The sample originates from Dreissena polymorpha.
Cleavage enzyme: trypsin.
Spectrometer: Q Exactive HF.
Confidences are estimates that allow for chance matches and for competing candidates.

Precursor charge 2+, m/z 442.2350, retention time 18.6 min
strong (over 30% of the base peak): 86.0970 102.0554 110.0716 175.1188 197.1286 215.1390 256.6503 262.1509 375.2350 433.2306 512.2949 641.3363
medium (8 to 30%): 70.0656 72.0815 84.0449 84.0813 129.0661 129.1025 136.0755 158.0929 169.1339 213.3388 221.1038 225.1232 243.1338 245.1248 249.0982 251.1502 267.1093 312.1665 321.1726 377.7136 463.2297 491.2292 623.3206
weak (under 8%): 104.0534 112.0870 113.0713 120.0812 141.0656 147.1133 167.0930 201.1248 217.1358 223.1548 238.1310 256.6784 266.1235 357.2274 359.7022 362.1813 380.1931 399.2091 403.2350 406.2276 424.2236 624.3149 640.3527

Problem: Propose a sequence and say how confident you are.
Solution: ELEHLSR (confidence 0.98)

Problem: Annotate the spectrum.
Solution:
215.1390	a2
256.6503	y4++
375.2350	y3
512.2949	y4
110.0716	immonium H
262.1509	y2
641.3363	y5
433.2306	precursor-H2O++
102.0554	a1
86.0970	immonium L/I
175.1188	y1
312.1665	y5-H2O++
249.0982	int. EH-H2O
491.2292	b4-H2O
84.0449	immonium E-H2O
225.1232	b2-H2O
251.1502	int. HL
321.1726	y5++
243.1338	b2
377.7136	y6++
267.1093	int. EH
158.0929	y1-NH3
623.3206	y5-H2O
245.1248	y2-NH3
380.1931	int. LEH
223.1548	int. HL-CO
362.1813	int. LEH-H2O
112.0870	immonium R-NH3
201.1248	int. LS
357.2274	y3-H2O
624.3149	y5-NH3

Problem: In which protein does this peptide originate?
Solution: NTR domain-containing protein (DPMN_128611, A0A9D4JWL6), residues 705 to 711 (shared; other genes: 1).